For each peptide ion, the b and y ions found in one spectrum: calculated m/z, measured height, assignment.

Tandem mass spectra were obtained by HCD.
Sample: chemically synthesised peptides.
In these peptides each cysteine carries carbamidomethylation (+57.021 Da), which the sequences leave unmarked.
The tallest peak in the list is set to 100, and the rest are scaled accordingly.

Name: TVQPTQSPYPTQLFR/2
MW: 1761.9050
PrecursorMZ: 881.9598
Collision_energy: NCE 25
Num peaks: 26
175.119 5 y1
201.123 21 b2
322.187 7 y2
329.182 37 b3
426.235 1 b4
435.271 5 y3
511.277 1 y8²⁺
527.282 3 b5
554.793 1 y9²⁺
563.330 2 y4
618.822 2 y10²⁺
655.341 8 b6
664.378 1 y5
669.346 2 y11²⁺
717.872 100 y12²⁺
742.373 13 b7
761.430 29 y6
781.902 39 y13²⁺
924.494 3 y7
1002.489 4 b9
1021.547 57 y8
1108.579 32 y9
1236.637 7 y10
1337.685 4 y11
1434.738 58 y12
1562.796 2 y13

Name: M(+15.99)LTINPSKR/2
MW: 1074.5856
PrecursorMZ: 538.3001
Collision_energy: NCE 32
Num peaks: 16
175.119 14 y1
261.127 44 b2
301.174 4 y5²⁺
303.214 2 y2
357.716 3 y6²⁺
362.174 18 b3
390.246 2 y3
408.240 13 y7²⁺
464.782 4 y8²⁺
475.258 3 b4
487.299 50 y4
589.301 2 b5
601.342 59 y5
714.426 48 y6
815.473 100 y7
928.557 12 y8

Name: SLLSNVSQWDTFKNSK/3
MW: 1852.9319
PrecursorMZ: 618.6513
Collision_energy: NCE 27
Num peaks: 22
147.113 7 y1
201.123 60 b2
234.145 3 y2
314.207 8 b3
348.188 7 y3
401.239 2 b4
476.283 4 y4
513.256 2 y8²⁺
577.285 2 y9²⁺
614.351 1 b6
620.801 27 y10²⁺
623.351 3 y5
670.336 13 y11²⁺
724.399 8 y6
727.357 24 y12²⁺
770.873 84 y13²⁺
827.415 100 y14²⁺
839.426 8 y7
883.957 1 y15²⁺
1025.505 10 y8
1153.564 3 y9
1240.596 11 y10

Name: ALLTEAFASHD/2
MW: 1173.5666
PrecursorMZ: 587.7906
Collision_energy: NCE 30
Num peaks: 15
185.128 92 b2
271.104 46 y2
298.213 23 b3
358.136 35 y3
399.260 7 b4
429.173 31 y4
439.188 5 y8²⁺
495.730 4 y9²⁺
528.303 4 b5
576.241 40 y5
599.340 5 b6
647.278 57 y6
776.321 57 y7
877.369 100 y8
990.453 49 y9

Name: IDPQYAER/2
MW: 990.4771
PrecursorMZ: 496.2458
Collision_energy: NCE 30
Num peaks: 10
175.119 6 y1
229.118 11 b2
333.664 1 y5²⁺
375.199 7 y3
382.190 100 y6²⁺
439.704 4 y7²⁺
538.262 32 y4
666.321 15 y5
763.373 45 y6
878.400 5 y7

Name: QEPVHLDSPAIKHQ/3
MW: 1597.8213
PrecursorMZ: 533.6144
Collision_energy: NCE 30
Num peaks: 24
147.076 69 y1
258.108 36 b2
263.161 5 y4²⁺
284.135 80 y2
296.148 5 b5²⁺
347.206 80 y6²⁺
352.690 3 b6²⁺
390.722 39 y7²⁺
410.203 2 b7²⁺
412.230 30 y3
504.777 16 y9²⁺
525.314 33 y4
573.307 55 y10²⁺
591.289 8 b5
596.352 35 y5
622.841 8 y11²⁺
671.367 100 y12²⁺
693.404 46 y6
726.883 18 b13²⁺
735.889 8 y13²⁺
780.436 23 y7
895.463 24 y8
1008.547 11 y9
1187.605 4 b11

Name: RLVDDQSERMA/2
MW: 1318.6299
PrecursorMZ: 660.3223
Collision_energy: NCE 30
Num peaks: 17
221.095 8 y2
270.192 4 b2
369.261 12 b3
377.197 26 y3
484.288 89 b4
550.278 61 b9²⁺
593.271 6 y5
599.315 95 b5
615.798 21 b10²⁺
721.330 100 y6
727.373 9 b6
814.405 9 b7
836.357 75 y7
943.448 20 b8
951.384 9 y8
1050.452 8 y9
1163.536 14 y10